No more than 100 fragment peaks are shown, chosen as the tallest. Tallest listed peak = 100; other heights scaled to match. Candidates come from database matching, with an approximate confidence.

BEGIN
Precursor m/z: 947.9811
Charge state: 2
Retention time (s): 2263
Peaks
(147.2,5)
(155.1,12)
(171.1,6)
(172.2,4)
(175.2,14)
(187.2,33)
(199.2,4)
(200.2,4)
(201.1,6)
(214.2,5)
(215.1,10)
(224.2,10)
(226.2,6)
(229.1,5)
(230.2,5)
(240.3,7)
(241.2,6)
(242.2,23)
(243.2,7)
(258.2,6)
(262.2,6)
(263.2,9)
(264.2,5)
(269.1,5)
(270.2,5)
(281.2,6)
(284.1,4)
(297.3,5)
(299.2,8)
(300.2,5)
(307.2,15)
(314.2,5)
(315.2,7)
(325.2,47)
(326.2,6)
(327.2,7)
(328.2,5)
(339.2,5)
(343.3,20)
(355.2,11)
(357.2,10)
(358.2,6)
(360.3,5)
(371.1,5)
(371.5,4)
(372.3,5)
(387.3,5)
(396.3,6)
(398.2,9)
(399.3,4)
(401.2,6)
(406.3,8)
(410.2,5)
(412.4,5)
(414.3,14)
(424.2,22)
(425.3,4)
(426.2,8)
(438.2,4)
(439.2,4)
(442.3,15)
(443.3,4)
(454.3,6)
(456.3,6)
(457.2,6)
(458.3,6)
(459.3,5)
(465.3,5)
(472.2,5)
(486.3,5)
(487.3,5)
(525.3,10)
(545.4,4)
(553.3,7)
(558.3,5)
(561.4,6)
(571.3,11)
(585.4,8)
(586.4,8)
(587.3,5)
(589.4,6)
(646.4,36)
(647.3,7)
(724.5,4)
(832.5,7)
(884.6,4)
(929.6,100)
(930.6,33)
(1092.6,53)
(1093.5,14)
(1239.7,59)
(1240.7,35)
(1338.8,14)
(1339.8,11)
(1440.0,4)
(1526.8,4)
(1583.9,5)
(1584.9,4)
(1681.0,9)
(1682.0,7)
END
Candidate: TIPGSTVFYPADAVATER
Chance of being right: 99%
Elemental formula: C85H131N21O28
Precursor mass error: +0.2 ppm
Bonds covered: 11 of 17
Protein: transketolase (550804, A0A7M7R943)
Species: Apis mellifera
Neutral mass: 1893.948 Da
Matched peaks: 929.6 = y9 | 1239.7 = y11 | 1092.6 = y10 | 646.4 = y6 | 1240.7 = y11 isotope | 930.6 = y9 isotope | 187.2 = a2 | 1338.8 = y12 | 1093.5 = y10 isotope | 175.2 = y1 | 1339.8 = y12 isotope | 215.1 = b2 | 1681.0 = y16 | 1682.0 = y16 isotope | 647.3 = y6 isotope | 832.5 = y8 | 458.3 = y4-H2O | 456.3 = b5 | 465.3 = y9++ | 558.3 = y5-NH3 | 1583.9 = y15 | 387.3 = y3-H2O | 1526.8 = y14 | 1584.9 = y15 isotope

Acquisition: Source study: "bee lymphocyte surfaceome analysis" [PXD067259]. The sample analysed here came from Apis mellifera. Peptides were generated by digestion with trypsin. Instrument: Orbitrap Exploris 240, HCD. Fragments were measured at unit resolution, so match them within 0.5 m/z.